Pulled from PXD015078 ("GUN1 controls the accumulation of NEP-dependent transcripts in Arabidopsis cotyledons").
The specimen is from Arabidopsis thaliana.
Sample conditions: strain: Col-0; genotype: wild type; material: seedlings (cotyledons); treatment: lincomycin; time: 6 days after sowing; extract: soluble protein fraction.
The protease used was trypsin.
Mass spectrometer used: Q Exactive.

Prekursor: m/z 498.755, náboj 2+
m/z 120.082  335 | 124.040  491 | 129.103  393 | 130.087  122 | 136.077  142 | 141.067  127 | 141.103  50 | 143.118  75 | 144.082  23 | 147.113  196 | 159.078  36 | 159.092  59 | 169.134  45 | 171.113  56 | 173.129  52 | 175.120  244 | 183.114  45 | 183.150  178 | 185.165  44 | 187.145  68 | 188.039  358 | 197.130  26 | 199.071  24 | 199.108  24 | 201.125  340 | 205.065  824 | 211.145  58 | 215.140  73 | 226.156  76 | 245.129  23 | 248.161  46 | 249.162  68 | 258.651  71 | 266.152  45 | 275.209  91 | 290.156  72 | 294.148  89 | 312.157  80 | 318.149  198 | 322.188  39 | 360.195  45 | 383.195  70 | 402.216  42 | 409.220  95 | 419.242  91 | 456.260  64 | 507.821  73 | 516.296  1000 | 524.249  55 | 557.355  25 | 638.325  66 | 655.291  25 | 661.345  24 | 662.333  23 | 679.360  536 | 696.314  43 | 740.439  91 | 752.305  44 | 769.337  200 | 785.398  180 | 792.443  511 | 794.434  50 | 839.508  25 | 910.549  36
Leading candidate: GM(ox)IYPPFR, probability 99%
Calculated mass: 995.4899 Da | Bond coverage: 6 of 7 | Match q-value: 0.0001
Annotation: Imm-F at 120.082; Imm-Y at 136.077; b2-CH4SO at 141.067; y1 at 175.120; b2 at 205.065; internal PF at 245.129; y4 2+ at 258.651; a3 at 290.156; b3 at 318.149; y2 at 322.188; y3-NH3 at 402.216; y3 at 419.242; y4 at 516.296; y5-NH3 at 662.333; y5 at 679.360; y6 at 792.443